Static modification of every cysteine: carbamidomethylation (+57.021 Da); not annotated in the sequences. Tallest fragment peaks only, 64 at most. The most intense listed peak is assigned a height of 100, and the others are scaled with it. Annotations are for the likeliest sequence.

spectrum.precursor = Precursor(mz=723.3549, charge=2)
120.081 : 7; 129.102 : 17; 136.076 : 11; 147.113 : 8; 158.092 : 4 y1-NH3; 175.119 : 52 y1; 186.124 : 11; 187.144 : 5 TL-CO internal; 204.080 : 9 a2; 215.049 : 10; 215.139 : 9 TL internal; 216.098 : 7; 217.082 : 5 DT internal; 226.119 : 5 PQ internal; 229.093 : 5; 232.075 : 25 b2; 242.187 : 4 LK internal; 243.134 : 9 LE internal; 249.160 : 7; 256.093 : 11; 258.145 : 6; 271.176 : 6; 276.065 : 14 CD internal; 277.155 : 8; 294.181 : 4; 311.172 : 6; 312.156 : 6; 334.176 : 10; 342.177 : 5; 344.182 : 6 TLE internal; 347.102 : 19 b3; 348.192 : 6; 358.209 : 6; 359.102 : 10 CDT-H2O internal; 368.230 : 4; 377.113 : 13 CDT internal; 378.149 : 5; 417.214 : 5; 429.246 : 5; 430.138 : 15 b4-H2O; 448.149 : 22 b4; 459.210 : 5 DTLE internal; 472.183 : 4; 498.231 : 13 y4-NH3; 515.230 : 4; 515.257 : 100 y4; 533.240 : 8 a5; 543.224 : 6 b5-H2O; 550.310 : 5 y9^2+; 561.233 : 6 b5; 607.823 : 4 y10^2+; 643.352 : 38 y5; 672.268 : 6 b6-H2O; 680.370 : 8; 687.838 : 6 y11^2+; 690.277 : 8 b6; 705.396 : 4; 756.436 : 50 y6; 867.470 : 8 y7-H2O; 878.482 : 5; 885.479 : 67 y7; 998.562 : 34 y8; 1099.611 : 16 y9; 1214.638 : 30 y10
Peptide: ACDTLELKPQDR
Assignment confidence: 99%
Intensity explained: 76%
Backbone bonds with an ion: 9 of 11
Order not fixed by the main ion series: P9-D11

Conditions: Source organism: Homo sapiens. Sample conditions: clinical group: histologically normal; time: fetal; material: brain; extract: basic reversed-phase peptide fractionation; method: basic reversed-phase fractionation, LTQ Orbitrap Elite; fraction: 12. Fragmented by HCD.